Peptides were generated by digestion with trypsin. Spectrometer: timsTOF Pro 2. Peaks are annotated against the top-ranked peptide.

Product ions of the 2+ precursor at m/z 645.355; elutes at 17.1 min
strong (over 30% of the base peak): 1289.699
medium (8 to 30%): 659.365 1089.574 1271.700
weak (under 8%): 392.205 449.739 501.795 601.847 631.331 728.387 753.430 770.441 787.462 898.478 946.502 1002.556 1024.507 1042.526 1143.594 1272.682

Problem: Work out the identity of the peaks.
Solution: 659.37 -> y7 | 787.46 -> y8 +K | 1002.56 -> y10 +SQ | 1089.57 -> y11 +S | 601.85 -> y12^2 +L | 631.33 -> b6 | 728.39 -> b7 +P | 1042.53 -> b11 | 1143.59 -> b12 +T | 770.44 -> y8-NH3 | 898.48 -> y9-NH3 | 1289.70 -> precursor

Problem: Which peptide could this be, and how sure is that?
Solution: SLSSQKPSVGATK
Conf.: 99%

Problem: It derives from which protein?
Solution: Microtubule-associated serine/threonine-protein kinase 4 (MAST4, O15021), residues 2211 to 2223.

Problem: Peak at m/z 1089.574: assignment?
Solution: That's y11 at m/z 1089.574, in other words the last 11 residues (SSQKPSVGATK), charge 1+.